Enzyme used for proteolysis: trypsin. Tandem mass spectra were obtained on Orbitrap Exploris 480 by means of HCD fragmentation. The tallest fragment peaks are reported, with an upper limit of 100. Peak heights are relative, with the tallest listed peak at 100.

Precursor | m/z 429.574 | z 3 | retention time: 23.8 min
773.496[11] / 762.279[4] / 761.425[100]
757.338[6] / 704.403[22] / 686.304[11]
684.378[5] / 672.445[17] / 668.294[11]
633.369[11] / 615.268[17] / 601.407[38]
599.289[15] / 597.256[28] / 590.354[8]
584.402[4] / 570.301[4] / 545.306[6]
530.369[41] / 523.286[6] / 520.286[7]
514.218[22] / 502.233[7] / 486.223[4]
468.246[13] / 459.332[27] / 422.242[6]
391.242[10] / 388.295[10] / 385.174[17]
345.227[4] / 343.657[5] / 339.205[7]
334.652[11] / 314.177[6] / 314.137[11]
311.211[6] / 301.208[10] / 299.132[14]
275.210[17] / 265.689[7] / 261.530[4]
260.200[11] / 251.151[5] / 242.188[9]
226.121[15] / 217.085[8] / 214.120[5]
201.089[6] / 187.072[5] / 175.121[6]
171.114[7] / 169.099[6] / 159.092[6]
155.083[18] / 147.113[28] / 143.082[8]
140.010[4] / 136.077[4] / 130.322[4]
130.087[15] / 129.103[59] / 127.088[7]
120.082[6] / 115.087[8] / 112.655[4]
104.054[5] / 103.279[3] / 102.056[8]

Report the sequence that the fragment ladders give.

The precursor has m/z 429.574 and charge 3+, which gives a neutral mass of 1285.700 Da.

In the y series, reading runs from the C-terminus and begins at water plus a proton (19.018):
y1 147.113: +128.095 = K
y2 275.210: +128.097 = K
y3 388.295: +113.085 = L/I
y4 459.332: +71.037 = A
y5 530.369: +71.037 = A
y6 601.407: +71.038 = A
y7 672.445: +71.038 = A
y8 773.496: +101.051 = T
What remains between the final y ion and the whole peptide (MH+)? 513.21 = residues left unassigned

Reading from the N-terminal end, the b series starts at a proton (1.007):
b(n) 314.137: +313.130 = residues left unassigned
b(n) 385.174: +71.037 = A
b(n) 514.218: +129.044 = E
b(n) 615.268: +101.050 = T
b(n) 686.304: +71.036 = A
b(n) 757.338: +71.034 = A

These steps get as far as <313.130>AETAAAALKK, leaving the gaps open. L = Leu or Ile.

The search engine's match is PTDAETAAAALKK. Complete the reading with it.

Gap 313.130 -> PTD (313.127)
The peptide's calculated mass is 1285.688 Da.

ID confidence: very high
Peak identities:
y1-H2O 129.103
y5 530.369
y6 601.407
y1 147.113
b6-H2O 597.256
y4 459.332
b5 514.218
y2 275.210
b6 615.268
y7 672.445
b4 385.174
y1-NH3 130.087
y8 773.496
b3 314.137
b7-H2O 668.294
b7 686.304
y3 388.295
y6++ 301.208
int(LK) 242.188
Imm-E 102.056
int(AA) 143.082
int(AA-CO) 115.087
int(TD) 217.085
y5++ 265.689
a2 171.114
int(AE) 201.089
b8 757.338
int(AAA) 214.120
int(DA) 187.072
a5 486.223